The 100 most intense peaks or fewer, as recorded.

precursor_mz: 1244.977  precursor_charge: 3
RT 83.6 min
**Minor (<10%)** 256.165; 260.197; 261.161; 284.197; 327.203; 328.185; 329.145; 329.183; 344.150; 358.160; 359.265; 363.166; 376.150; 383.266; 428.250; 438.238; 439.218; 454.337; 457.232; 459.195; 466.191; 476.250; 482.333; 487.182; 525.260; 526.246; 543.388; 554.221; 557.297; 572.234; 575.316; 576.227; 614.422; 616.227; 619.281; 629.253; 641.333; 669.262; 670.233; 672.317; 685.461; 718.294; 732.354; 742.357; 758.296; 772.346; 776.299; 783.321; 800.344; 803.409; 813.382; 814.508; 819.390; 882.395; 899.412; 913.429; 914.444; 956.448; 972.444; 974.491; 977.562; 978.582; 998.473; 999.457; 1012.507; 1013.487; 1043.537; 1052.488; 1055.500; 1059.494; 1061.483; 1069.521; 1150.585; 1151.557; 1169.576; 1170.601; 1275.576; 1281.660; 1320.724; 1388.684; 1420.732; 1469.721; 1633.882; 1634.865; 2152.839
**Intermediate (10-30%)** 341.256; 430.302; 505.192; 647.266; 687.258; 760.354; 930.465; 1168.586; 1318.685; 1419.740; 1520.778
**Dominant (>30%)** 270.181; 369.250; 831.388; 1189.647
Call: AVVVIDENDNVIFSQLVDEITTEPDYEAALAVLK (prob. 0.99)
PTMs: none | Formula: C167H266N38O58 | Calculated monoisotopic mass: 3731.9033 Da | Intensity explained: 71% | Bond coverage: 19 of 33 | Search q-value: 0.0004 | Neutral mass: 3731.909 Da | Order not shown by the fragments: A1-V3, D6-N10, F13-E19, P24-D25, L33-K34
Ions assigned: [(1189.647, "y11"), (270.181, "b3"), (369.250, "b4"), (1168.586, "b11"), (1520.778, "y14"), (647.266, "internal PDYEAA"), (1318.685, "y12"), (930.465, "y17-H2O(2+)"), (505.192, "internal EPDY"), (430.302, "y4"), (341.256, "y3-H2O"), (1419.740, "y13"), (576.227, "internal PDYEA"), (1281.660, "b12"), (260.197, "y2"), (363.166, "internal FSQ"), (543.388, "y5"), (376.150, "internal PDY"), (329.183, "internal SQL"), (284.197, "internal LAV"), (977.562, "y9"), (1420.732, "y13+i"), (1151.557, "b11-NH3"), (358.160, "internal IDE"), (476.250, "internal IFSQ"), (1069.521, "b10"), (482.333, "b5"), (457.232, "internal VIDE"), (685.461, "y7"), (1052.488, "b10-NH3"), (359.265, "y3"), (328.185, "internal VID"), (614.422, "y6"), (327.203, "internal NVI"), (428.250, "internal SQLV"), (814.508, "y8"), (329.145, "internal DNV"), (1633.882, "y15"), (256.165, "internal AAL"), (261.161, "internal IF"), (454.337, "a5"), (1150.585, "b11-H2O")]

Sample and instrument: Sample details: organism: Bacillus sp. The sample was digested using trypsin.